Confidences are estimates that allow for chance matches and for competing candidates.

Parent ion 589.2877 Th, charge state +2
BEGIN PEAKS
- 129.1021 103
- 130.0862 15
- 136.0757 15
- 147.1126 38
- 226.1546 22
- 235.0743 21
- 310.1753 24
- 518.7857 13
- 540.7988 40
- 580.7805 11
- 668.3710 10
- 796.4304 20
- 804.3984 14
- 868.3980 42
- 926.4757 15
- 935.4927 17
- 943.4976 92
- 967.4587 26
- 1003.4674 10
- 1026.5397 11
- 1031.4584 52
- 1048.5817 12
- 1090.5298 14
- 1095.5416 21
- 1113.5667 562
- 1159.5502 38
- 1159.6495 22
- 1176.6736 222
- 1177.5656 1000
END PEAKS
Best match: SM[+15.9949]FQRTTYK
Assignment confidence: high
Not ruled out: none
Calculated mass: 1176.5597 Da
Mass error: +0.9 ppm
Bond coverage: 6 of 8
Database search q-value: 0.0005
Observed mass: 1176.561 Da
Order taken from the database: R5-T7
Identified fragments:
129.1021	y1-H2O
130.0862	y1-NH3
136.0757	immonium Y
147.1126	y1
235.0743	b2
310.1753	y2
668.3710	y5
796.4304	y6
804.3984	b7-CH4SO
868.3980	b7
926.4757	y7-NH3
943.4976	y7
967.4587	b8-CH4SO
1003.4674	a8
1026.5397	y8-CH4SO
1031.4584	b8
1090.5298	y8
1177.5656	p

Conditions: The origin of the sample is Homo sapiens. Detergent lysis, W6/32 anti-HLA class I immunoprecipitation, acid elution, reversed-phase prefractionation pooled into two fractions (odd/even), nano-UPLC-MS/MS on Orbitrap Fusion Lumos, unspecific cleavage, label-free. Conditions of this sample: strain: Jurkat; material: cells; health: T-cell acute lymphoblastic leukemia; treatment: lysis with Triton X-100; dose: 0.113% (w/v); detergent concentration: high relative to critical micelle concentration; extract: HLA class I immunoprecipitation (W6/32); fraction: pooled odd fractions. Data were acquired on peptides that had not been treated with a protease. Source instrument: Orbitrap Fusion Lumos.